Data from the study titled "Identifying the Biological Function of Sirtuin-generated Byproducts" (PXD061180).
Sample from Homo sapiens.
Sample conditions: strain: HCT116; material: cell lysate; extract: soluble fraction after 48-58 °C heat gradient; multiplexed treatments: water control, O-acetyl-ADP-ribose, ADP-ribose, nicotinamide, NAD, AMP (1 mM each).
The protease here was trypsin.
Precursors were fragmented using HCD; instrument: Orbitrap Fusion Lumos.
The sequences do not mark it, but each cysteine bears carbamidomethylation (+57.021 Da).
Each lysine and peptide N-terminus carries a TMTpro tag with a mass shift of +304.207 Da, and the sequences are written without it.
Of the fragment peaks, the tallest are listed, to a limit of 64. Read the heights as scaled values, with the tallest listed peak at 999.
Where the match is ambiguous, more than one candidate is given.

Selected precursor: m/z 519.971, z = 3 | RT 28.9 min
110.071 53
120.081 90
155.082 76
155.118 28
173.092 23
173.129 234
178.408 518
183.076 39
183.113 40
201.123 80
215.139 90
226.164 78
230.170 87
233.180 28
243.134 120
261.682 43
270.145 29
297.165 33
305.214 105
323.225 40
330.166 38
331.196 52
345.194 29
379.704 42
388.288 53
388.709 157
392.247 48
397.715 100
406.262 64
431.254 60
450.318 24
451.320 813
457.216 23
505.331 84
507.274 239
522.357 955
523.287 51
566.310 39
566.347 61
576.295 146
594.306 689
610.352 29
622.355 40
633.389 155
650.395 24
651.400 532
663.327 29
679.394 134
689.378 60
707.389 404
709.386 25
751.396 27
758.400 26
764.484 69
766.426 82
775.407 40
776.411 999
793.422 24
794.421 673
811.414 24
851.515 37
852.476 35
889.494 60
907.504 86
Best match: SDSLSLEAK
ID confidence: high, 99%
Chemical formula: C55[13C]14H118N12[15N]4O23 | Theoretical neutral mass: 1556.8907 Da | Matched intensity: 77% | Bond coverage: 8 of 8 | Source protein: Very large A-kinase anchor protein (CRYBG3, Q68DQ2) | Location: 800-808 | Order taken from the database: none
Peak labels:
m/z 173.129: int(SL-CO)
m/z 183.113: int(SL-H2O)
m/z 201.123: int(SL)
m/z 215.139: int(LE-CO)
m/z 226.164: y1(2+)
m/z 243.134: int(LE)
m/z 261.682: y2(2+)
m/z 305.214: intact tag
m/z 330.166: int(SLE)
m/z 392.247: b1
m/z 451.320: y1
m/z 505.331: y2-NH3
m/z 507.274: b2
m/z 522.357: y2
m/z 566.310: a3
m/z 576.295: b3-H2O
m/z 594.306: b3
m/z 633.389: y3-H2O
m/z 651.400: y3
m/z 679.394: a4
m/z 689.378: b4-H2O
m/z 707.389: b4
m/z 764.484: y4
m/z 766.426: a5
m/z 776.411: b5-H2O
m/z 794.421: b5
m/z 851.515: y5
m/z 889.494: b6-H2O
m/z 907.504: b6